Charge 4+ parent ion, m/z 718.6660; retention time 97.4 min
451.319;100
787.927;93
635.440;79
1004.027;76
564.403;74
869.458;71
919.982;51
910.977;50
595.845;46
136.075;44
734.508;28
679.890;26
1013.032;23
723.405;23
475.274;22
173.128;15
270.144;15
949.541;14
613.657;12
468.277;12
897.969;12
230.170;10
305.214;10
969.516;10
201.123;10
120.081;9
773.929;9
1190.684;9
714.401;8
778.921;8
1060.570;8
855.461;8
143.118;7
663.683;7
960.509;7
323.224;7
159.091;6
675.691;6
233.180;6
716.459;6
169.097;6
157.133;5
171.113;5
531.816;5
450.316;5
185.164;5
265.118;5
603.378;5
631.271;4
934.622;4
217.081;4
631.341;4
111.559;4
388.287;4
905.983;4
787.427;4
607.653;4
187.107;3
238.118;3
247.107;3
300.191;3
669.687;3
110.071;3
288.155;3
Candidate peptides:
* [+304.2071]-YPLRN[+0.9840]LQPASEYTVSLVAIK[+304.2071] (high, 98%)
Theoretical neutral mass: 2870.6403 Da; Error: -1.9 ppm; Matched intensity: 86%; Cleavages seen: 15 of 19; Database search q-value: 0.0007; Measured neutral mass: 2870.635 Da; Order not fixed by the main ion series: P2-N5, P8-A9
Labelled peaks: imm Y 136.075, int. VA-CO 143.118, int. PA 169.097, int. VA 171.113, int. TV-CO 173.128, int. VS 187.107, int. TV 201.123, int. SE 217.081, int. YT-H2O 247.107, int. YT 265.118, int. TVS-H2O 270.144, int. TVS 288.155, int. VSL 300.191, cleaved tag 305.214, y(1) 451.319, b(1) 468.277, b(5)++ 475.274, b(6)++ 531.816, y(2) 564.403, b(7)++ 595.845, y(3) 635.440, b(9)++ 679.890, b(10)++ 723.405, y(4) 734.508, b(11)-H2O++ 778.921, b(11)++ 787.927, b(12)++ 869.458, b(13)-H2O++ 910.977, b(13)++ 919.982, y(6) 934.622, b(5) 949.541, b(14)-H2O++ 960.509, b(14)++ 969.516, b(15)-H2O++ 1004.027, b(15)++ 1013.032, b(16)-H2O++ 1060.570, b(7) 1190.684

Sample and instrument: Sampled organism(s): Homo sapiens. Enzymatic digestion was performed using trypsin. Acquired on Orbitrap Exploris 480 with HCD.